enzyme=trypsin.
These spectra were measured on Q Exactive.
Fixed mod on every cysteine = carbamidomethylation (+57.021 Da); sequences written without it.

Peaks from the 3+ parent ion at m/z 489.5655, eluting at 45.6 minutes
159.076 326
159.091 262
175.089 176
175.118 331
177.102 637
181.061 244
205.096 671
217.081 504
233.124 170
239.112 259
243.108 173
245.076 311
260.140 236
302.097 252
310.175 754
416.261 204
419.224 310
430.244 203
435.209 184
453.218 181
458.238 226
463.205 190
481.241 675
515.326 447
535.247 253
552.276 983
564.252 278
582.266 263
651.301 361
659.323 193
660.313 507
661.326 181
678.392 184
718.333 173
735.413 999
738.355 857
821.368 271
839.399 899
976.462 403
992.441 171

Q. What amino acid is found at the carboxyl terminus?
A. Residue: lysine (K).

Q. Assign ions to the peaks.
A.
  310.175 y2 +YK
  481.241 y4 +GN
  552.276 y5 +A
  738.355 y6 +W
  839.399 y7 +T
  976.462 y8 +H
  660.313 y12++
  205.096 b2 +FG
  535.247 y5-NH3
  651.301 y12-H2O++
  177.102 a2
  159.076 int GT
  239.112 int HT
  243.108 int AGN
  159.091 immonium W

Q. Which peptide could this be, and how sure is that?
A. FGTGQHTWAGNYK
Confidence: 99%

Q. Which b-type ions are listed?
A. b2.

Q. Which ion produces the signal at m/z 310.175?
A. Peak m/z 310.175 -> y2: the last 2 residues (YK), charge 1+.

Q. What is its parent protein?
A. Putative Nitrite oxidoreductase, alpha subunit (NITMOv2_4033, A0A0K2GIJ5, Nitrospira moscoviensis), residues 556 to 568; it is shared, with other genes numbering 4.